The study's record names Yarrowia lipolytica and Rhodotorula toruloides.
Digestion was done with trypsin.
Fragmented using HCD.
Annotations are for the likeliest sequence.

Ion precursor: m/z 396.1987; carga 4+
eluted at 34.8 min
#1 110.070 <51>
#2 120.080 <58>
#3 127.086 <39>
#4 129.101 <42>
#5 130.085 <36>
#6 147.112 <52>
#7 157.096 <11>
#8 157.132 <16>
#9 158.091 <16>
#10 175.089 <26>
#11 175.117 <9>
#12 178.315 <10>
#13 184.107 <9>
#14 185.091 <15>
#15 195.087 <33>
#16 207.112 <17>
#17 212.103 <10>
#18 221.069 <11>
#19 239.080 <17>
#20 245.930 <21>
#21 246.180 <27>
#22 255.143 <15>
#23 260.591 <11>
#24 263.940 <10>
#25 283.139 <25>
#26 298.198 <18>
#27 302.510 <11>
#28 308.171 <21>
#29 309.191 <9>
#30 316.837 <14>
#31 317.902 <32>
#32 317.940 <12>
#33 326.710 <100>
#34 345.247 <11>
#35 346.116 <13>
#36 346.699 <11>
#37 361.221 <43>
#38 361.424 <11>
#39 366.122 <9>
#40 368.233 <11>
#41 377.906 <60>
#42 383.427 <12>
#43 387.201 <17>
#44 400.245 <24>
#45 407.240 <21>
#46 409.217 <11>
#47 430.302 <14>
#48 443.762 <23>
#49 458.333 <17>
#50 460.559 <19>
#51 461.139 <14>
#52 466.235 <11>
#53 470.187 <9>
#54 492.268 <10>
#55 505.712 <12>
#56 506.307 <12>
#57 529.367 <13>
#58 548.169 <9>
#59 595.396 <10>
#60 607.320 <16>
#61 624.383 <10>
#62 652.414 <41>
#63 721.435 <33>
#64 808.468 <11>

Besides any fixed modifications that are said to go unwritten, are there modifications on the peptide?
No, nothing to report.

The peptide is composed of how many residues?
Length: 15 residues.

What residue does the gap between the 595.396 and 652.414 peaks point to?
The gap equals 57.018 and corresponds to glycine (G), which has a residue mass of 57.021.

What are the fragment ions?
147.11 = y1; 246.18 = y2; 345.25 = y3; 458.33 = y4; 595.40 = y5; 298.20 = y5++; 652.41 = y6; 326.71 = y6++; 400.25 = y7++; 443.76 = y8++; 466.24 = y13+++; 129.10 = y1-H2O; 130.09 = y1-NH3; 492.27 = y9-NH3++; 158.09 = a2; 308.17 = int. GHL; 407.24 = int. GHLV; 110.07 = imm H; 120.08 = imm F

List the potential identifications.
NAGHDSNSFGHLVVK (secure)